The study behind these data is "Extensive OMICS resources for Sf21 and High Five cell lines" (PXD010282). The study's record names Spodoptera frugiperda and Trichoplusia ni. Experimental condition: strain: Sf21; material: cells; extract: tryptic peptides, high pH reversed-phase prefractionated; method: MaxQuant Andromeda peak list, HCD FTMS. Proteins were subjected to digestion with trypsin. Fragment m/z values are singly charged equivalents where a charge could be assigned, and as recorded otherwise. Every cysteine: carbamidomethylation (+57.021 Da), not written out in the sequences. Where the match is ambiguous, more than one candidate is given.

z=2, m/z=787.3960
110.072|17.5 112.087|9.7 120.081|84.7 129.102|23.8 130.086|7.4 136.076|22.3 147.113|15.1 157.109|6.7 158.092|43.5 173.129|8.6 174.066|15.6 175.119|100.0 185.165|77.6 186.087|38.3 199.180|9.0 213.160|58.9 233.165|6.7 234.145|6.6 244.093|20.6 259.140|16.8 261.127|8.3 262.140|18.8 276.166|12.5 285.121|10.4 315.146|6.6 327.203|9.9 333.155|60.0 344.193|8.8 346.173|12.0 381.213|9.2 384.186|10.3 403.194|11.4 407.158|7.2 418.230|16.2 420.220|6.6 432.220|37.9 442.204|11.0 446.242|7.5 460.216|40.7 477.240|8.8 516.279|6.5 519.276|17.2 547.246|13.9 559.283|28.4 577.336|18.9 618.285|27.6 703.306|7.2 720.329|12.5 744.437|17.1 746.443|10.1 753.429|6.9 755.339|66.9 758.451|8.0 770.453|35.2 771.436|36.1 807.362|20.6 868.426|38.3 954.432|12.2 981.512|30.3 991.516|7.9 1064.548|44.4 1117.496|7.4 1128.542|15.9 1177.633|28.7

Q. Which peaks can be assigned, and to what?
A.
m/z 175.119: y1+
m/z 432.220: y3+
m/z 547.246: y4+
m/z 618.285: y5+
m/z 755.339: y6+
m/z 868.426: y7+
m/z 981.512: y8+
m/z 1128.542: y9+
m/z 186.087: b2+
m/z 333.155: b3+
m/z 446.242: b4+
m/z 157.109: y1-H2O+
m/z 1064.548: y9-CH4SO+
m/z 1177.633: y10-CH4SO+
m/z 315.146: b3-H2O+
m/z 158.092: a2+
m/z 244.093: DQ internal
m/z 261.127: LM(ox) internal
m/z 110.072: immonium H
m/z 112.087: immonium R-NH3
m/z 120.081: immonium F

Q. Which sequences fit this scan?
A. NAFLM(ox)LLHADQER [0.99]

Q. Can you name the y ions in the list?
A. y1, y3, y4, y5, y6, y7, y8 and y9.

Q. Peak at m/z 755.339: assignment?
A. You are looking at y6+ at m/z 755.339, which corresponds to the last 6 residues (HADQER), charge 1+.

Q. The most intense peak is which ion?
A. The peak at m/z 175.119 is assigned to y1+, which represents the last residue (R), charge 1+.